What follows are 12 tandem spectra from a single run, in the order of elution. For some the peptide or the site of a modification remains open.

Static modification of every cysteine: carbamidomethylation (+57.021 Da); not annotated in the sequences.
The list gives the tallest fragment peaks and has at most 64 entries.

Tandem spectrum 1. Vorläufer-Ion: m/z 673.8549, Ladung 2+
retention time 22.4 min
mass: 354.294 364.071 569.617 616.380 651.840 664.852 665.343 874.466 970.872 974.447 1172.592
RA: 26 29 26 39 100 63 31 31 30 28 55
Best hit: TSQREEATAVVR
Confidence: very likely, 90%
PTMs: none
Formula: C54H95N19O21
Error: +0.2 ppm
Source protein: UBX domain-containing protein 2 (CTHT_0013080, G0S1C2)
Order not shown by the fragments: T1-R4, A7-A9
Fragment annotation: 664.852 -> prec-H2O^2+; 1172.592 -> b11; 616.380 -> y6; 665.343 -> prec-NH3^2+; 874.466 -> y8; 974.447 -> b9

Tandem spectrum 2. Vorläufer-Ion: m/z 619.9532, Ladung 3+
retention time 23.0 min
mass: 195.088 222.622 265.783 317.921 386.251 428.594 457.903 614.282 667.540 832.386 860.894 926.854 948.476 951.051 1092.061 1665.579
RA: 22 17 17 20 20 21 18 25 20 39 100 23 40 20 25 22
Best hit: HGNCVALGERDCSVQR
Confidence: toss-up, 60%
Fragment annotation: 860.894 -> y15^2+; 832.386 -> y14^2+; 614.282 -> prec-NH3^3+; 195.088 -> b2

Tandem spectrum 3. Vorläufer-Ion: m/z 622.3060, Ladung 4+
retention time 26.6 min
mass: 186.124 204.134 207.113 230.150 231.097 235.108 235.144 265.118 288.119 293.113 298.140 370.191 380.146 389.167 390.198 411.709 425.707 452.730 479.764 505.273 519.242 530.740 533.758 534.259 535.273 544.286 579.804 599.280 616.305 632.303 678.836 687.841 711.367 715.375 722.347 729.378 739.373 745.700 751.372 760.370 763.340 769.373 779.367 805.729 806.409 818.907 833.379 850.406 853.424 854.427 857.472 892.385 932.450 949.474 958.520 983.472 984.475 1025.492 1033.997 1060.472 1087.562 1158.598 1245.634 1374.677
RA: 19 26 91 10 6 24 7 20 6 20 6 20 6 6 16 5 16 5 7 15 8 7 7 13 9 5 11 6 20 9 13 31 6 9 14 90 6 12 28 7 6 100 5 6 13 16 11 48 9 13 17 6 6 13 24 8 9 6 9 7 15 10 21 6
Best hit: AYGKTSNQVYESAETKPLEGEGK
Confidence: near certain, 99%
PTMs: none
Formula: C107H168N28O40
Error: -1.0 ppm
Source protein: ATP synthase subunit gamma (CTHT_0057740, G0SCM3)
Order not shown by the fragments: G3-K4, S6-N7, P17-L18, G20-E21, G22-K23
Fragment annotation: 769.373 -> y14^2+; 207.113 -> a2; 729.378 -> y7; 850.406 -> b8; 687.841 -> y13^2+; 751.372 -> y21^3+; 204.134 -> y2; 958.520 -> y9; 235.108 -> b2; 1245.634 -> y12; 265.118 -> YE-CO internal; 293.113 -> YE internal; 186.124 -> y2-H2O; 857.472 -> y8; 390.198 -> y4; 425.707 -> b8^2+; 818.907 -> y15^2+; 1087.562 -> y10; 722.347 -> b7; 678.836 -> y13-H2O^2+; 949.474 -> b9; 579.804 -> y11^2+; 833.379 -> b8-NH3; 230.150 -> KT internal; 1158.598 -> y11; 1033.997 -> y19^2+; 983.472 -> y18^2+; 519.242 -> y5; 760.370 -> y14-H2O^2+; 479.764 -> y9^2+; 288.119 -> ESA internal; 711.367 -> y7-H2O; 805.729 -> y22^3+; 1374.677 -> y13; 932.450 -> b9-NH3; 389.167 -> SAET internal; 231.097 -> ET internal; 380.146 -> YES internal; 1025.492 -> y19-NH3^2+; 544.286 -> y10^2+

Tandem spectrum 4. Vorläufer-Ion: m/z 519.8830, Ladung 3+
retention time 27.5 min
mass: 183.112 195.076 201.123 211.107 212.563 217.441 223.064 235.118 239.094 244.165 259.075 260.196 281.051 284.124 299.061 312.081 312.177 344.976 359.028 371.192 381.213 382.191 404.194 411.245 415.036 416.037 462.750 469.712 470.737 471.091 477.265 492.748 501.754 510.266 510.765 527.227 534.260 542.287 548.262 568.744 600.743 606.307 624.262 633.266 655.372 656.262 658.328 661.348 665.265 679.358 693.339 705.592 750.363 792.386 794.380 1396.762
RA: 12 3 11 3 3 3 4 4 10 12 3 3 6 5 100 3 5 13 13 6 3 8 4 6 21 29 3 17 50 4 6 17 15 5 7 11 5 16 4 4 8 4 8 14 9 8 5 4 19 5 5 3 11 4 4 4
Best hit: EVEM[+15.9949]DMREMTDR
Confidence: very likely, 90%
PTMs: oxidation on M4
Formula: C59H100N18O25S3
Error: +0.2 ppm
Source protein: NADH-ubiquinone oxidoreductase-like protein (CTHT_0011100, G0S0S8)
Order not shown by the fragments: E1-V2, R7-R12
Fragment annotation: 665.265 -> y10^2+; 469.712 -> y7^2+; 633.266 -> y5-H2O; 201.123 -> a2; 527.227 -> y8^2+; 600.743 -> y9^2+; 656.262 -> y10-H2O^2+; 404.194 -> y6^2+; 568.744 -> y9-CH4SO^2+; 211.107 -> b2-H2O
Probably mixed in: MLHPSLQGSESGSVK (3+, m/z 519.60): 382.191 -> b3; 477.265 -> y5; 606.307 -> y6; 679.358 -> b6; 693.339 -> y7; 750.363 -> y8

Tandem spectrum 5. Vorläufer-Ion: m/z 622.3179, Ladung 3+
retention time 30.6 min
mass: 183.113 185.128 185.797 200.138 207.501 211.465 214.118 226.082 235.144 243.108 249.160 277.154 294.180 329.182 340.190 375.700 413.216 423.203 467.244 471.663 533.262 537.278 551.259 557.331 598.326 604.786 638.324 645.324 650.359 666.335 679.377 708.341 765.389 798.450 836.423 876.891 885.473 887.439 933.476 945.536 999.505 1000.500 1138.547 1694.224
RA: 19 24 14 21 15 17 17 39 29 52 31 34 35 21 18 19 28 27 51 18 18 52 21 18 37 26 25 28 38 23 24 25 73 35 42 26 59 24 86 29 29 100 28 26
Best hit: KAPSSSSISSPADIYQAR
Confidence: very likely, 90%
PTMs: none
Formula: C79H129N23O29
Error: -0.4 ppm
Source protein: SWM histone demethylase complex-like protein (CTHT_0057750, G0SCM4)
Order not shown by the fragments: K1-A2, P3-S7, I8-S10, Y15-R18
Fragment annotation: 933.476 -> y8; 765.389 -> y6; 537.278 -> y4; 467.244 -> y8^2+; 836.423 -> y7; 650.359 -> y5; 645.324 -> b7; 200.138 -> b2; 183.113 -> b2-NH3

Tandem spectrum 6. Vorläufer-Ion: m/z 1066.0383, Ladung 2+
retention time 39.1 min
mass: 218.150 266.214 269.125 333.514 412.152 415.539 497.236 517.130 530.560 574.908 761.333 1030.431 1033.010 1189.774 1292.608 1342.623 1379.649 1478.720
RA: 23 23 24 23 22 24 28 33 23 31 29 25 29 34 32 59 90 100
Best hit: ASQGPVIVSSSQGGMDIEAVAK
Confidence: toss-up, 60%
Fragment annotation: 1478.720 -> y15; 1379.649 -> y14; 1292.608 -> y13; 269.125 -> b3-H2O; 218.150 -> y2

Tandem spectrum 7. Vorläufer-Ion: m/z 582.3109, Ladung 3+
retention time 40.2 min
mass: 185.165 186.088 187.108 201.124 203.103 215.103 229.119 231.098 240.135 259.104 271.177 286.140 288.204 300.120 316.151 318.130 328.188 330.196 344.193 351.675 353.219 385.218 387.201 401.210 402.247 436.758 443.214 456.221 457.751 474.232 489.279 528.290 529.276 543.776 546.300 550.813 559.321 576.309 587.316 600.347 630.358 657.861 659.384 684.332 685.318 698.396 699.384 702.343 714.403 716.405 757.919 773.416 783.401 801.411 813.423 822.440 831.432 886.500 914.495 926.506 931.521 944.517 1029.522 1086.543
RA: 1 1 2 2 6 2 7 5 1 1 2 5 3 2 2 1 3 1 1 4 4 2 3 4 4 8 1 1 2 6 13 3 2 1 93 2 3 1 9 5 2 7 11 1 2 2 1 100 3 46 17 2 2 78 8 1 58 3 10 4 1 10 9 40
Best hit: RTESIDVLDGLGSNIR
Confidence: near certain, 99%
PTMs: none
Formula: C72H125N23O27
Error: -0.4 ppm
Source protein: NADH-ubiquinone oxidoreductase 78 kDa subunit, mitochondrial (CTHT_0005960, G0RYA1)
Order not shown by the fragments: R1-E3, I15-R16
Fragment annotation: 702.343 -> b6; 546.300 -> y5; 801.411 -> b7; 831.432 -> y8; 716.405 -> y7; 1086.543 -> b10; 489.279 -> y4; 659.384 -> y6; 914.495 -> b8; 944.517 -> y9; 587.316 -> b5; 1029.522 -> b9; 813.423 -> y8-H2O; 229.119 -> ID internal; 203.103 -> TE-CO internal; 474.232 -> b4; 286.140 -> LDG internal; 231.098 -> TE internal; 401.210 -> b7^2+; 926.506 -> y9-H2O; 402.247 -> y3; 351.675 -> b6^2+; 886.500 -> a8; 528.290 -> y5-H2O; 559.321 -> a5; 288.204 -> y2; 328.188 -> IDV internal; 387.201 -> b3; 187.108 -> DV-CO internal; 457.751 -> b8^2+; 529.276 -> y5-NH3; 773.416 -> a7; 201.124 -> SI internal; 215.103 -> DV internal; 685.318 -> b6-NH3; 300.120 -> TES-H2O internal; 316.151 -> SID internal; 698.396 -> y7-H2O; 271.177 -> y2-NH3; 783.401 -> b7-H2O; 385.218 -> y3-NH3; 576.309 -> prec-H2O^3+; 543.776 -> b10^2+; 330.196 -> y6^2+; 318.130 -> TES internal; 259.104 -> GSN internal; 456.221 -> b4-H2O; 699.384 -> y7-NH3; 443.214 -> DVLD internal; 684.332 -> b6-H2O

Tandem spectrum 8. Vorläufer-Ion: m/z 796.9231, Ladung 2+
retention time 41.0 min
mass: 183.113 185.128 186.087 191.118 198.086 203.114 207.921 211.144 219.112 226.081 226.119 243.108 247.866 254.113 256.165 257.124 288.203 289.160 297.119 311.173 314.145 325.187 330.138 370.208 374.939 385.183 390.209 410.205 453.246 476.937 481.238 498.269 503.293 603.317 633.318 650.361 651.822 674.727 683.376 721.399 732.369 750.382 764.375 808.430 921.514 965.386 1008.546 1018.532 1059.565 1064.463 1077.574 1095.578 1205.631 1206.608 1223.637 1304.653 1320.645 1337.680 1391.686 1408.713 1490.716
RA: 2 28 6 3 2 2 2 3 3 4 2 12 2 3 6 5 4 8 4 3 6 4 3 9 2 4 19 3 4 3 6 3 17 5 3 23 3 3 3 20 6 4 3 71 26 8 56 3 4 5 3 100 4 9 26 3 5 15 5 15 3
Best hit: IAANQSSISAFLTNR
Confidence: near certain, 99%
PTMs: none
Formula: C68H113N21O23
Error: -0.1 ppm
Source protein: NADH-ubiquinone oxidoreductase chain 5 (CTHT_m000370, G1DJA3)
Order not shown by the fragments: I1-A2, N14-R15
Fragment annotation: 1095.578 -> y10; 808.430 -> y7; 1008.546 -> y9; 185.128 -> b2; 921.514 -> y8; 1223.637 -> y11; 650.361 -> y5; 721.399 -> y6; 390.209 -> y3; 503.293 -> y4; 1337.680 -> y12; 1408.713 -> y13; 243.108 -> NQ internal; 1206.608 -> y11-NH3; 370.208 -> b4; 289.160 -> y2; 186.087 -> AN internal; 481.238 -> b5-NH3; 314.145 -> ANQ internal; 256.165 -> b3; 603.317 -> y11-H2O^2+; 257.124 -> AAN internal; 1391.686 -> y13-NH3; 1320.645 -> y12-NH3; 385.183 -> AANQ internal; 1205.631 -> y11-H2O; 219.112 -> AF internal; 330.138 -> NQS internal; 1077.574 -> y10-H2O; 498.269 -> b5; 191.118 -> AF-CO internal

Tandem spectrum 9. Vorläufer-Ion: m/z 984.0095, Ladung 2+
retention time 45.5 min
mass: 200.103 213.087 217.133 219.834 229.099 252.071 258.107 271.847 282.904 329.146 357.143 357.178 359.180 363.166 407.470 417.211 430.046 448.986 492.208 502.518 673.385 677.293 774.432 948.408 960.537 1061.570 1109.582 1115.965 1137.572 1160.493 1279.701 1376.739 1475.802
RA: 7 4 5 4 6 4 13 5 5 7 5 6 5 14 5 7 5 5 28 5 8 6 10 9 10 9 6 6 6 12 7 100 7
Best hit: YAQEVPFATSVTANDLLK
Confidence: very likely, 90%
PTMs: none
Formula: C89H139N21O29
Error: -0.2 ppm
Source protein: tRNA (guanine(26)-N(2))-dimethyltransferase (CTHT_0038300, G0S8J4)
Order not shown by the fragments: Y1-Q3, F7-A8, S10-V11, A13-K18
Fragment annotation: 1376.739 -> y13; 492.208 -> b4; 363.166 -> b3; 258.107 -> QE internal; 960.537 -> y9; 774.432 -> y7; 1061.570 -> y10; 673.385 -> y6; 1279.701 -> y12; 417.211 -> PFAT internal; 329.146 -> AQE internal; 1475.802 -> y14; 200.103 -> AQ internal; 357.178 -> QEV internal

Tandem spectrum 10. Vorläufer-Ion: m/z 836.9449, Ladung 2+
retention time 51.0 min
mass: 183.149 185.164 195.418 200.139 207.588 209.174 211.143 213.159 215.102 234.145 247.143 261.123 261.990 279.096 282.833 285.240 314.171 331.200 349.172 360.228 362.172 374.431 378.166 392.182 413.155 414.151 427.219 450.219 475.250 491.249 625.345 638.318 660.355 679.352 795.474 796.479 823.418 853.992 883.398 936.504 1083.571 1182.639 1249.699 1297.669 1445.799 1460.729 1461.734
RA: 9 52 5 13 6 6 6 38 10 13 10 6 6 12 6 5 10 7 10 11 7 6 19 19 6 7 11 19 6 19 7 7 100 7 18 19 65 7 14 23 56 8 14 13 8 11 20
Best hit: VLYDVFIYPLTDSK
Confidence: near certain, 99%
PTMs: none
Formula: C81H121N15O23
Error: -0.4 ppm
Source protein: Iron-sulfur cluster assembly factor IBA57 homolog, mitochondrial (CTHT_0070650, G0SHN3)
Order not shown by the fragments: V1-L2, P9-L10, S13-K14
Fragment annotation: 660.355 -> y6; 823.418 -> y7; 1083.571 -> y9; 185.164 -> a2; 213.159 -> b2; 936.504 -> y8; 378.166 -> YDV internal; 392.182 -> LYD internal; 450.219 -> y4; 491.249 -> b4; 234.145 -> y2; 1297.669 -> y11; 279.096 -> YD internal; 427.219 -> PLTD internal; 360.228 -> VFI internal; 1460.729 -> y12; 247.143 -> VF internal; 215.102 -> DV internal; 349.172 -> y3; 183.149 -> PL-CO internal; 1182.639 -> y10; 362.172 -> DVF internal; 261.123 -> YP internal; 211.143 -> PL internal

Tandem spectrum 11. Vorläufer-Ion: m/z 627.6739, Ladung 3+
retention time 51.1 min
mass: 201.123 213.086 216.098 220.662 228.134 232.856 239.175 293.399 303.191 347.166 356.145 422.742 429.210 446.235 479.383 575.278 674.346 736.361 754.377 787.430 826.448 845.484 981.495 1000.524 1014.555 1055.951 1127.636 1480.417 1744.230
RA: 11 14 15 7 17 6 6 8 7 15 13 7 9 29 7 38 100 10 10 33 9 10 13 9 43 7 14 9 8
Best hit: NTVNPDIIGGLIVEVGDR
Confidence: near certain, 99%
PTMs: none
Formula: C81H137N23O28
Error: -0.2 ppm
Source protein: ATP synthase subunit 5, mitochondrial (CTHT_0005850, G0RY90)
Order not shown by the fragments: N1-T2, V3-N4, P5-I7, G16-R18
Fragment annotation: 674.346 -> y6; 1014.555 -> y10; 575.278 -> y5; 787.430 -> y7; 446.235 -> y4; 228.134 -> IGG internal; 347.166 -> y3; 216.098 -> b2; 1127.636 -> y11; 213.086 -> PD internal; 981.495 -> b10; 201.123 -> TV internal; 736.361 -> b7-H2O; 754.377 -> b7; 429.210 -> b4

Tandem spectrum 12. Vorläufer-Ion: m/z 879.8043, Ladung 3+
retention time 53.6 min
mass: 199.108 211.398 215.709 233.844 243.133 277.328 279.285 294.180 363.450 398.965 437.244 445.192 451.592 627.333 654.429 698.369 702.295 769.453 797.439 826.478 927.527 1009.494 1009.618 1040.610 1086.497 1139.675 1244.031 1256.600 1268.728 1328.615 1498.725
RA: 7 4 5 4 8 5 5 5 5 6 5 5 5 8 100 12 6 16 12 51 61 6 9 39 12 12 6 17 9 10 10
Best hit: VAPTLSEVQESDLEVLTGDPLGLVR
Confidence: very likely, 90%
PTMs: none
Formula: C115H193N29O41
Error: +0.1 ppm
Source protein: Hydrolase-like protein (CTHT_0025170, G0S5R2)
Order not shown by the fragments: V1-E7, Q9-D12, P20-R25
Fragment annotation: 654.429 -> y6; 927.527 -> y9; 826.478 -> y8; 1040.610 -> y10; 1256.600 -> b12; 769.453 -> y7; 797.439 -> b8; 1139.675 -> y11; 698.369 -> b7; 1498.725 -> b14; 1268.728 -> y12; 627.333 -> PTLSEV internal; 243.133 -> LE internal; 199.108 -> PT internal; 445.192 -> ESDL internal

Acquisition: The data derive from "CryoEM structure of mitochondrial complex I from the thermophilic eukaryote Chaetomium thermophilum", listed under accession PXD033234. Species of origin: Thermochaetoides thermophila. The sample: material: purified mitochondrial complex I. Peptides were generated by digestion with trypsin. The instrument in this experiment was Orbitrap Fusion Lumos; ions were fragmented by HCD.